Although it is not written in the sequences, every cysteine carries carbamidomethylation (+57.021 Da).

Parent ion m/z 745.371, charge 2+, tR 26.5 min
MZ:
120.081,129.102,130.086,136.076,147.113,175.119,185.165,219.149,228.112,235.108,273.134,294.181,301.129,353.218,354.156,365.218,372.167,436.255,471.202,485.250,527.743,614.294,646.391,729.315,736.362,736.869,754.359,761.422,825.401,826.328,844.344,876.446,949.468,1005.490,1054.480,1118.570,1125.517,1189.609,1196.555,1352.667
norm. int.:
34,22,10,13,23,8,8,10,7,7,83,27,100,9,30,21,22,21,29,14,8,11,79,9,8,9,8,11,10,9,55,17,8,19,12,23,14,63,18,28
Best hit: HYALEDDPLAAFK (secure)
Molecular formula: C69H100N16O21
Calculated mass: 1488.7249 Da
Matched intensity: 94%
Backbone bonds with an ion: 12 of 12
From protein: Mitochondrial import inner membrane translocase subunit TIM50 (TIMM50, Q3ZCQ8)
Protein positions: 300-312
Taxon: Homo sapiens
Observed mass: 1488.727 Da
Stretches of unproven order: none
Peak assignments: 147.113 y1 | 294.181 y2 | 365.218 y3 | 436.255 y4 | 646.391 y6 | 761.422 y7 | 876.446 y8 | 1005.490 y9 | 1118.570 y10 | 1189.609 y11 | 1352.667 y12 | 301.129 b2 | 372.167 b3 | 485.250 b4 | 614.294 b5 | 729.315 b6 | 844.344 b7 | 471.202 b8++ | 1054.480 b9 | 527.743 b9++ | 1125.517 b10 | 1196.555 b11 | 129.102 y1-H2O | 130.086 y1-NH3 | 354.156 b3-H2O | 826.328 b7-H2O | 273.134 a2 | 736.362 precursor-H2O++ | 235.108 internal YA | 353.218 internal PLAA | 120.081 F immonium | 136.076 Y immonium | 736.869 precursor-H2O++ isotope

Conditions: The origin of the sample is Homo sapiens. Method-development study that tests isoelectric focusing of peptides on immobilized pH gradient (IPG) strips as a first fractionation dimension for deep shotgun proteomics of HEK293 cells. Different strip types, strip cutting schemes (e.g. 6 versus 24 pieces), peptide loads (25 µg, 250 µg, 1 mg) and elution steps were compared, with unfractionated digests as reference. Precursors were fragmented using HCD.